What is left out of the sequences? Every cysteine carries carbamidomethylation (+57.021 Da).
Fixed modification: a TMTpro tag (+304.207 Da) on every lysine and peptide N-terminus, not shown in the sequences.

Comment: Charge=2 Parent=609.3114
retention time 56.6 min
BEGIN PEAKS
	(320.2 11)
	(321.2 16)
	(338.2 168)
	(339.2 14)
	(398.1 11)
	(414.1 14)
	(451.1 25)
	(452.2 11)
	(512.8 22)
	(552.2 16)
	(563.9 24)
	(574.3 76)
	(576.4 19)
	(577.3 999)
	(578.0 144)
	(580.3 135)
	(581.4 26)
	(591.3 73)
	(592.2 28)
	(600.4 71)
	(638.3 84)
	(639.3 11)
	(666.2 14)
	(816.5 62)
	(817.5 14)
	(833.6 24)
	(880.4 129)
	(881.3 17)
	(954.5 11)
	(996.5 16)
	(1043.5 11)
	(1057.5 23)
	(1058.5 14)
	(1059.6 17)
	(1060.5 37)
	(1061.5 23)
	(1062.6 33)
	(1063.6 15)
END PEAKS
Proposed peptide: M(+15.99)ADIEYR (prob. 0.95)
Modifications: oxidation on M1; Theoretical neutral mass: 1216.6083 Da; Mass error: -0.0 ppm; Explained intensity: 26%; From protein: Replication factor C subunit 5 (RFC5, P40937); Position in protein: 305-311; Precursor neutral mass: 1216.608 Da; Residues whose order the peaks leave open: M1-D3, I4-E5, Y6-R7
Interpreted peaks:
338.2 → y2
580.3 → y4
581.4 → y4 M+1
600.4 → p-H2O^2+
638.3 → b3
639.3 → b3 M+1
880.4 → b5
881.3 → b5 M+1

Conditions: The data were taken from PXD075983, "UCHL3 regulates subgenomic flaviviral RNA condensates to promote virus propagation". In terms of species, the sample is from Homo sapiens. Enzyme: trypsin. Mass spectrometer: Q Exactive HF. Fragmentation method: CID. The fragment scans are low resolution (about ±0.5 m/z).